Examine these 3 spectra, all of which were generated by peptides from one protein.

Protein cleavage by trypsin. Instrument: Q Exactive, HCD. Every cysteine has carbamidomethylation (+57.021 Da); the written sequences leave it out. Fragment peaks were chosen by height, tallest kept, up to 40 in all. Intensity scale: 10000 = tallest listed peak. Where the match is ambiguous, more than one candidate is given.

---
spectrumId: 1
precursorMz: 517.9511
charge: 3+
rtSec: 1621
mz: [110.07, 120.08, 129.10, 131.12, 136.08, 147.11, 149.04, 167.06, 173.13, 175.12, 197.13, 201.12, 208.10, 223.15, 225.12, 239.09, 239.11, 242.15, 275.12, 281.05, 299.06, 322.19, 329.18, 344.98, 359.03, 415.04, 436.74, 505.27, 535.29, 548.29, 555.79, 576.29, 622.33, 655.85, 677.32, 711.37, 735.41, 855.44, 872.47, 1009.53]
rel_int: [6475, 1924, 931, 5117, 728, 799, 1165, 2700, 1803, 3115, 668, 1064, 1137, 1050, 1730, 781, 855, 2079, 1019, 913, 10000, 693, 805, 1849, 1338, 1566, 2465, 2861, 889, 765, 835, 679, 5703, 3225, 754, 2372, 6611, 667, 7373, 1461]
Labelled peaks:
y1 +R 175.12
y2 +F 322.19
y4 +NV 535.29
y5 +S 622.33
y6 +I 735.41
y7 +H 872.47
y7^2 436.74
y8 +H 1009.53
y8^2 505.27
y9^2 +T 555.79
y11^2 +SL 655.85
b2 +LQ 242.15
b3 +S 329.18
y7-17 855.44
y12-17^2 711.37
b2-17 225.12
internal-SL-28 173.13
internal-SL 201.12
internal-TH 239.11
internal-HH 275.12
immonium H 110.07
immonium F 120.08
Peptide: LQSLTHHISNVFR, confident, 99%

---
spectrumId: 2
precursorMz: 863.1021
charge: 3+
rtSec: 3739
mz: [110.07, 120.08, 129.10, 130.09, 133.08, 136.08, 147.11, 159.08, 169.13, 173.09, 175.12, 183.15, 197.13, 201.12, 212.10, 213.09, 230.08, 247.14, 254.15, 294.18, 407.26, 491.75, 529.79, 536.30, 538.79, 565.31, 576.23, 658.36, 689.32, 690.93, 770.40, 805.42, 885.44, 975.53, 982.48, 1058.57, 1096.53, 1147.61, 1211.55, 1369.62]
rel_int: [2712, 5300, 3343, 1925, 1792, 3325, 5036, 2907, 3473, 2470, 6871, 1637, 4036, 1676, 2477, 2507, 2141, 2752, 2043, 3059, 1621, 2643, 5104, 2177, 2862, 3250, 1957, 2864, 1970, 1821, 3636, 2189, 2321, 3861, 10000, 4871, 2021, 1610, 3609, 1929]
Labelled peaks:
y1 +K 147.11
y2 +F 294.18
y3 +L 407.26
y4 +E 536.30
y6 +SF 770.40
y7 +D 885.44
y8 +P 982.48
y8^2 491.75
y9 +N 1096.53
y10 +D 1211.55
y12 +SA 1369.62
b2 +VP 197.13
b6 658.36
b7 +F 805.42
b9 +GI 975.53
b11 +TA 1147.61
y1-18 129.10
y1-17 130.09
b10-18 1058.57
a2 169.13
internal-AS 159.08
internal-TA 173.09
internal-NP 212.10
internal-PD 213.09
internal-DN 230.08
internal-PDSFE 576.23
internal-PDSFEL 689.32
immonium F 120.08
immonium Y 136.08
Peptide: VPLGYQFGITAASADNPDSFELFK, fairly confident, 90%

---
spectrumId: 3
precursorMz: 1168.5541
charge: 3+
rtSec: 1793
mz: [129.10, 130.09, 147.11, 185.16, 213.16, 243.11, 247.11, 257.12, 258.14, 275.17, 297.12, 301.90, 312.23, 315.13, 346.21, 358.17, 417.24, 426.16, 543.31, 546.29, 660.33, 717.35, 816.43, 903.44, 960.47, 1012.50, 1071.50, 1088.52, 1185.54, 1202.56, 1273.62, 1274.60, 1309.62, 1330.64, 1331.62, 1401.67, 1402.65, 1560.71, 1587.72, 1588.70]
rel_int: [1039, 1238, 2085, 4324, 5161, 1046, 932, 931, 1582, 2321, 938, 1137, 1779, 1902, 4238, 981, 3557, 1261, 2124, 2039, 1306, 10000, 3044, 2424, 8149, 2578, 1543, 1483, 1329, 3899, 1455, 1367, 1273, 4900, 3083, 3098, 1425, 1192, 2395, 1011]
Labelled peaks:
y1 +K 147.11
y2 +Q 275.17
y3 +A 346.21
y4 +A 417.24
y6 +NE 660.33
y7 +G 717.35
y8 +V 816.43
y9 +S 903.44
y10 +G 960.47
y11 +Q 1088.52
y12 +N 1202.56
y13 +A 1273.62
y14 +G 1330.64
y15 +A 1401.67
y17 +GE 1587.72
b2 +LV 213.16
b3 +V 312.23
b5 +M[+15.9949]S 546.29
b9 1012.50
y1-18 129.10
y1-17 130.09
y2-17 258.14
y11-17 1071.50
y12-17 1185.54
a2 185.16
internal-NQ 243.11
internal-VM[+15.9949] 247.11
internal-QQ 257.12
internal-QGE-18 297.12
internal-QGE 315.13
internal-TQQ 358.17
Peptide: LVVM[+15.9949]SESLHPEASYTQQGEAGANQGSVGNEAAQK, confident, 99%

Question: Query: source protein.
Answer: L-type lectin-like domain-containing protein (BJF96_g3183, A0A2J8FIW8).

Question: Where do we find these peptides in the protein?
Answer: VPLGYQFGITAASADNPDSFELFK (210-233), LVVMSESLHPEASYTQQGEAGANQGSVGNEAAQK (234-267), LQSLTHHISNVFR (345-357).

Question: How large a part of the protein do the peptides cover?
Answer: Coverage 15% (71/478 residues).